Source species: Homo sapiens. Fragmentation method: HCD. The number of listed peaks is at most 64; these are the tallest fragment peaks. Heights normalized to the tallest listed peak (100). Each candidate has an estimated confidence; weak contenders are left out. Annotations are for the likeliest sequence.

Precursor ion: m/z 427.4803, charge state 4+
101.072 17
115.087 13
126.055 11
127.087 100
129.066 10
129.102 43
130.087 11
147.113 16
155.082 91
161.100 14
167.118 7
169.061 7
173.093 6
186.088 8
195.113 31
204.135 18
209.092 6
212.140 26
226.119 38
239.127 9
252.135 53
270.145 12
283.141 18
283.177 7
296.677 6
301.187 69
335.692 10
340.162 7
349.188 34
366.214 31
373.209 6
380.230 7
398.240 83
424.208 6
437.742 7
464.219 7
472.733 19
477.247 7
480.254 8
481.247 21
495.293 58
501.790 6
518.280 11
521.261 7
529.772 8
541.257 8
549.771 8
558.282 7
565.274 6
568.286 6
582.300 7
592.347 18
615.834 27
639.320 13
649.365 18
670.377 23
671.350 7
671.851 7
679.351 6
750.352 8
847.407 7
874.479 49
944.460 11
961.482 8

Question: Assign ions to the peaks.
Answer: 147.11 (y1 +K), 204.14 (y2 +G), 301.19 (y3 +P), 398.24 (y4 +P), 495.29 (y5 +P), 592.35 (y6 +P), 296.68 (y6^2+), 649.37 (y7 +G), 874.48 (y9 +PQ), 437.74 (y9^2+), 501.79 (y10^2+ +K), 615.83 (y13^2+ +GGN), 518.28 (y16^3+ +PPQ), 155.08 (b2 +GP), 252.14 (b3 +P), 349.19 (b4 +P), 477.25 (b5 +Q), 529.77 (b11^2+), 558.28 (b12^2+ +G), 129.10 (y1-H2O), 130.09 (y1-NH3), 283.18 (y3-H2O), 380.23 (y4-H2O), 671.35 (y14-NH3^2+), 521.26 (b11-NH3^2+), 549.77 (b12-NH3^2+), 127.09 (a2), 167.12 (int(PP-CO)), 186.09 (int(QG)), 195.11 (int(PP)), 226.12 (int(PQ)), 283.14 (int(PQG)), 340.16 (int(PQGG)), 582.30 (int(PQGGNK)), 101.07 (Imm-Q), 671.85 (y14-NH3^2+ iso1)

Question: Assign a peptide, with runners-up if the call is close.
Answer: GPPPQGGNKPQGPPPPGK
Estimated probability: 98%

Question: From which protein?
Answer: Basic salivary proline-rich protein 2 (PRB2, P02812), residues 80 to 97 (other genes whose proteins hold it: 1).